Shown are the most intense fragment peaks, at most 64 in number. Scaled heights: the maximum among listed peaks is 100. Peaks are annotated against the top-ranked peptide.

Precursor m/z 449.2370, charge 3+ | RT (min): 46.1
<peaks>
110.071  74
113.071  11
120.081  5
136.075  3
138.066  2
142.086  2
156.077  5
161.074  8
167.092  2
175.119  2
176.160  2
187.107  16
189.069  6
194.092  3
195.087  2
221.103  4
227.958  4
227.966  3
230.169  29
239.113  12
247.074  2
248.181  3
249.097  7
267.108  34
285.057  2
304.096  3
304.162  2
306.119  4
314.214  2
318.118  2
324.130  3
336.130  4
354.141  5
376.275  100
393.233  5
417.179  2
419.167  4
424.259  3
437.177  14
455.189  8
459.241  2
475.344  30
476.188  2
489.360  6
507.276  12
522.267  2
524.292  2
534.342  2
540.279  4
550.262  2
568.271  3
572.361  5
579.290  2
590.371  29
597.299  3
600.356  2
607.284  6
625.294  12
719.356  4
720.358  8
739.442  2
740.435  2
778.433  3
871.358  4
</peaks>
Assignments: 376.28 y1+; 475.34 y2+; 590.37 y3+; 778.43 y5+; 267.11 b2+; 354.14 b3+; 455.19 b4+; 568.27 b5+; 625.29 b6+; 871.36 b8+; 572.36 y3-H2O+; 249.10 b2-H2O+; 336.13 b3-H2O+; 437.18 b4-H2O+; 550.26 b5-H2O+; 607.28 b6-H2O+; 239.11 a2+; 540.28 a5+; 597.30 a6+; 161.07 GM-CO internal; 189.07 GM internal; 247.07 MD internal; 304.10 GMD internal; 417.18 LGMD internal; 110.07 immonium H; 230.17 whole tag
Assignment: HESTLGMDVK[+229.1629] [99%]
Modifications: a TMT 6/10/11-plex tag on K10
Molecular formula: C54[13C]4H97N14[15N]O19S
Precursor error: -1.4 ppm
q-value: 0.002
Observed mass: 1344.689 Da
Residues the ladder does not order: H1-E2

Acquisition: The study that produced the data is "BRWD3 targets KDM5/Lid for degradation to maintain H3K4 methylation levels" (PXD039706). Derived from Drosophila melanogaster. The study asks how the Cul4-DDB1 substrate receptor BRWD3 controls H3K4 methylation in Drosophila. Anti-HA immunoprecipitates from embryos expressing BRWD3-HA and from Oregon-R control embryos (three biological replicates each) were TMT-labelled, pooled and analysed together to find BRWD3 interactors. Sample details: material: embryos; time: 18-24 h after egg laying; extract: anti-HA immunoprecipitation; mixed conditions: BRWD3-HA IP and Oregon-R control IP, 3 replicates each. The protease used was trypsin. The peptide ions were fragmented by HCD; the mass spectrometer was Orbitrap Fusion.